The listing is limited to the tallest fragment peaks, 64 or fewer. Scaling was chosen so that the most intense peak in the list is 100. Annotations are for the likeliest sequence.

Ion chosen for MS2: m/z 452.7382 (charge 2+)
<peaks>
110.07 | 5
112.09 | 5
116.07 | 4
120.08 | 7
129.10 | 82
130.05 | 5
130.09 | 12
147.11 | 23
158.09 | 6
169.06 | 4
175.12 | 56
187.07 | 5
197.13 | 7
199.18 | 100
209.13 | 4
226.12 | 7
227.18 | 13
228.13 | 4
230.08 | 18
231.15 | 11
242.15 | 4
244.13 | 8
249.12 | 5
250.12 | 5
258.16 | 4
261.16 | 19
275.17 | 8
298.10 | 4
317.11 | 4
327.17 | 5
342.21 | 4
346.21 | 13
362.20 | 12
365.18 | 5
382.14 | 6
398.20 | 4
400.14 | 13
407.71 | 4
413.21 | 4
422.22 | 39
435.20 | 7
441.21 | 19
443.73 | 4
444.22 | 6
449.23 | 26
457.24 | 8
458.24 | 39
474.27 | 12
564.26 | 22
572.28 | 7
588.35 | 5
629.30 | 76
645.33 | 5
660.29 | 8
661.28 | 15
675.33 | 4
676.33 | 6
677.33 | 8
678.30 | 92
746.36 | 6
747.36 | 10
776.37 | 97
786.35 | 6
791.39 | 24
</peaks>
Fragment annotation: y1 147.11, y2 261.16, y3 362.20, y4 449.23, y5 564.26, y6 678.30, y7 791.39, b2 227.18, y1-18 129.10, y1-17 130.09, y2-17 244.13, y6-18 660.29, y6-17 661.28, a2 199.18, NDS internal 317.11
Candidates, best first:
#1 LINDSTNK: 0.99
Chemical formula: C37H65N11O15; Calculated mass: 903.4662 Da; Matched intensity: 43%; Bonds covered: 7 of 7; Protein match: Protein disulfide-isomerase-like protein of the testis (PDILT, Q8N807); Organism: Homo sapiens; Measured neutral mass: 903.462 Da

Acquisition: Taxon: Homo sapiens. Conditions of this sample: clinical group: histologically normal; time: adult; material: ovary; extract: SDS-PAGE gel protein fractionation; method: gel fractionation, LTQ Orbitrap Elite; fraction: 11. The protease here was trypsin. The method of fragmentation was HCD.